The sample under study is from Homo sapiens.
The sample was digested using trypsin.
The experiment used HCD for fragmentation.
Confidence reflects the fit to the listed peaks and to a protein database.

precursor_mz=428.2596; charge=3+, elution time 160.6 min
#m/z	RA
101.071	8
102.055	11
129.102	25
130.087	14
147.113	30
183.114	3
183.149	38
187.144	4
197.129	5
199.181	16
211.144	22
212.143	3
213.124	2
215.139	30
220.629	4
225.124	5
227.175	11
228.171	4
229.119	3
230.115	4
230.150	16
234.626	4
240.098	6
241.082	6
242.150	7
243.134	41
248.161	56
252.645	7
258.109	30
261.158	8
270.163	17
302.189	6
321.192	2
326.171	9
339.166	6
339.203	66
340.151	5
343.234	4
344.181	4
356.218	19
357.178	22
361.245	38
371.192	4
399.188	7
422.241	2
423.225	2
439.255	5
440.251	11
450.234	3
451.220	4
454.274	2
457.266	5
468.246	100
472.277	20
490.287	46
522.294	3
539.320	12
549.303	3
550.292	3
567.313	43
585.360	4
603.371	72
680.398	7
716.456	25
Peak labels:
- y1, 147.113
- y2, 248.161
- y3, 361.245
- y4, 490.287
- y5, 603.371
- y5++, 302.189
- y6, 716.456
- b2, 211.144
- b3, 339.203
- b4, 468.246
- b5, 567.313
- b6, 680.398
- y1-H2O, 129.102
- y1-NH3, 130.087
- y2-H2O, 230.150
- y3-H2O, 343.234
- y4-H2O, 472.277
- y5-H2O, 585.360
- b3-H2O, 321.192
- b4-H2O, 450.234
- b4-NH3, 451.220
- b5-H2O, 549.303
- b5-NH3, 550.292
- a2, 183.149
- a4, 440.251
- a5, 539.320
- internal LT-CO, 187.144
- internal LT-H2O, 197.129
- internal II-CO, 199.181
- internal LT, 215.139
- internal IE-H2O, 225.124
- internal II, 227.175
- internal EV, 229.119
- internal QE-CO, 230.115
- internal QE-H2O, 240.098
- internal IQ, 242.150
- internal IE, 243.134
- internal QE, 258.109
- internal ELT-H2O, 326.171
- internal QEV-H2O, 339.166
- internal ELT, 344.181
- internal IIE, 356.218
- internal QEV, 357.178
- internal IQE, 371.192
- internal IELT, 457.266
- immonium Q, 101.071
- immonium E, 102.055
Hits:
1) PIQEVIIELTK [99%]
PTMs: none | Calculated monoisotopic mass: 1281.7544 Da | Backbone bonds with an ion: 9 of 10